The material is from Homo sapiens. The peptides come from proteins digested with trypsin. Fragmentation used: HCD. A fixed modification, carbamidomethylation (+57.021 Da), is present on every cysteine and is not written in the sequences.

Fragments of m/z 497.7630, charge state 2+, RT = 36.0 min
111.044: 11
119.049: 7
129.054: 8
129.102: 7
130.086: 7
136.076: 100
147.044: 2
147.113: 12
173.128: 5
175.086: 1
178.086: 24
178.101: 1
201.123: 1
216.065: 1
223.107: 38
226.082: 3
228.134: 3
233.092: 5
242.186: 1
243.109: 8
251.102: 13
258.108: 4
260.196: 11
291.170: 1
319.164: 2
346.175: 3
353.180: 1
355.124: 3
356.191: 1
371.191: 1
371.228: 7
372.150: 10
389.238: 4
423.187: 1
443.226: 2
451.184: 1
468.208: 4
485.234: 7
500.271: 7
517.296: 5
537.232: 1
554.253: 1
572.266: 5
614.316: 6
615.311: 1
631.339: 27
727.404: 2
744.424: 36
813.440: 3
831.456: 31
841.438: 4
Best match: YSLNQEIK (99%)
Modified residues: none
Share of listed intensity explained: 81%
Protein: Dual specificity protein phosphatase 19 (DUSP19, Q8WTR2)
Residues: 2-9
Species: Homo sapiens
Residues the ladder does not order: none
Peak labels: y1 at 147.113, y2 at 260.196, y3 at 389.238, y4 at 517.296, y5 at 631.339, y6 at 744.424, y7 at 831.456, b2 at 251.102, y1-H2O at 129.102, y1-NH3 at 130.086, y2-H2O at 242.186, y3-H2O at 371.228, y4-NH3 at 500.271, y5-NH3 at 614.316, y6-NH3 at 727.404, y7-H2O at 813.440, b2-H2O at 233.092, b3-H2O at 346.175, a2 at 223.107, int SL-CO at 173.128, int SL at 201.123, int LN at 228.134, int NQ at 243.109, int QE at 258.108, int QEI-H2O at 353.180, int LNQ at 356.191, int QEI at 371.191, int NQE at 372.150, int SLNQ at 443.226, int LNQE at 485.234, imm Y at 136.076